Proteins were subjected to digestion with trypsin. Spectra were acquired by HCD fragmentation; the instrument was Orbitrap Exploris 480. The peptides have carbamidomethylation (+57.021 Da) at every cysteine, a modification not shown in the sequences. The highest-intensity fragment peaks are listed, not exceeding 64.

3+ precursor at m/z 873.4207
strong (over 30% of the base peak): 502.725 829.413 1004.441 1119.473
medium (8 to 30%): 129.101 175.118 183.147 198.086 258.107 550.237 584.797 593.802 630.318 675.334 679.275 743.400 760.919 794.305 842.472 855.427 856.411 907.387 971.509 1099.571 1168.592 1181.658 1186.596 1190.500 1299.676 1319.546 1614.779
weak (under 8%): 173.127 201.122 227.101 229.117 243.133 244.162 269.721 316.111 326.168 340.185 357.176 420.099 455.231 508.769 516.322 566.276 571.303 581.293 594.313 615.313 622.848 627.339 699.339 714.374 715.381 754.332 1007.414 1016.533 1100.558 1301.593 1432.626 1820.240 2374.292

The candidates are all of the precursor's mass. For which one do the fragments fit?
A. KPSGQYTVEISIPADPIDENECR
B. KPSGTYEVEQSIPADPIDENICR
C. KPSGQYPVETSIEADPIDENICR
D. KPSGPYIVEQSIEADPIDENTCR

D = KPSGPYIVEQSIEADPIDENTCR.

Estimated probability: 0.99
Peak annotations:
  1004.44 y8+
  502.73 y8++
  1119.47 y9+
  794.31 y6+
  1190.50 y10+
  1319.55 y11+
  842.47 b8+
  856.41 b16++
  743.40 b7+
  584.80 b11-H2O++
  1186.60 b11+
  971.51 b9+
  1168.59 b11-H2O+
  679.28 y5+
  1614.78 b15+
  1299.68 b12+
  550.24 y4+
  1099.57 b10+
  593.80 b11++
  907.39 y7+
  175.12 y1+
  630.32 b6+
  258.11 int. EQ
  201.12 int. SI
  615.31 int. PSGPYI
  243.13 int. IE
  229.12 int. VE
  1432.63 y12+
  173.13 int. SI-CO
  326.17 int. DPI
  357.18 int. VEQ
  316.11 int. EAD